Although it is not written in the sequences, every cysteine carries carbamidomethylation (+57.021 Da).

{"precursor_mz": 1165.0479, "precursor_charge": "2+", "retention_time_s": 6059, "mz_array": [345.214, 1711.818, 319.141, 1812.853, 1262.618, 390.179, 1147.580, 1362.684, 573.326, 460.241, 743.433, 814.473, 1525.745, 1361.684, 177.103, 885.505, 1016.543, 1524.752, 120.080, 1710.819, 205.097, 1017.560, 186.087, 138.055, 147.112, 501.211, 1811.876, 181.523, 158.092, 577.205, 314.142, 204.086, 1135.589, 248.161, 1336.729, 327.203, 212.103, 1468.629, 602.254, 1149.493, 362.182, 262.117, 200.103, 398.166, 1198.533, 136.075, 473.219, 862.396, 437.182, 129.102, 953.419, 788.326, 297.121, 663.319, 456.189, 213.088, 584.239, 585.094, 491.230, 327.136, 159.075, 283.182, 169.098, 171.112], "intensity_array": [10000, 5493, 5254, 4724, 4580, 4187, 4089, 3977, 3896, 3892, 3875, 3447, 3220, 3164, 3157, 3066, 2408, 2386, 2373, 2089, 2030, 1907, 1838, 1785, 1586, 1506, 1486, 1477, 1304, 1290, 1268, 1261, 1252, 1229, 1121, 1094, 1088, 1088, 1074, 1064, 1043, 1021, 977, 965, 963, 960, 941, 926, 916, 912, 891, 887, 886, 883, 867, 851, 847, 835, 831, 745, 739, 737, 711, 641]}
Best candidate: GFNAQTGEYVDMMAAGIIDPTK - confident
PTMs: none
Matched intensity: 70%
Bonds covered: 18 of 21
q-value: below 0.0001
From protein: Heat shock protein HSP60 (HSP60, A0A125YNH2)
Position in protein: 502-523
Species: Toxoplasma gondii
Measured neutral mass: 2328.081 Da
Order not fixed by the main ion series: G1-F2, G7-E8, G16-I17
Fragment annotation:
* 147.112 = y1+
* 248.161 = y2+
* 345.214 = y3+
* 460.241 = y4+
* 573.326 = y5+
* 743.433 = y7+
* 814.473 = y8+
* 885.505 = y9+
* 1016.543 = y10+
* 1147.580 = y11+
* 1262.618 = y12+
* 1361.684 = y13+
* 1524.752 = y14+
* 1710.819 = y16+
* 1811.876 = y17+
* 205.097 = b2+
* 319.141 = b3+
* 390.179 = b4+
* 129.102 = y1-H2O+
* 327.203 = y3-H2O+
* 501.211 = b5-NH3+
* 602.254 = b6-NH3+
* 788.326 = b8-NH3+
* 177.103 = a2+
* 362.182 = a4+
* 158.092 = internal NA-CO
* 171.112 = internal GI
* 186.087 = internal NA
* 200.103 = internal AQ
* 213.088 = internal DP
* 262.117 = internal FN
* 120.080 = F immonium
* 136.075 = Y immonium
* 1362.684 = y13+ 13C
* 1525.745 = y14+ 13C

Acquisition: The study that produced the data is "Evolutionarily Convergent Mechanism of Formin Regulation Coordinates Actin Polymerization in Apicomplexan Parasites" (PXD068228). The sample was obtained from Toxoplasma gondii ME49. Experimental condition: strain: ME49; extract: in-gel tryptic digest. The digesting enzyme was trypsin. The data come from Orbitrap Eclipse.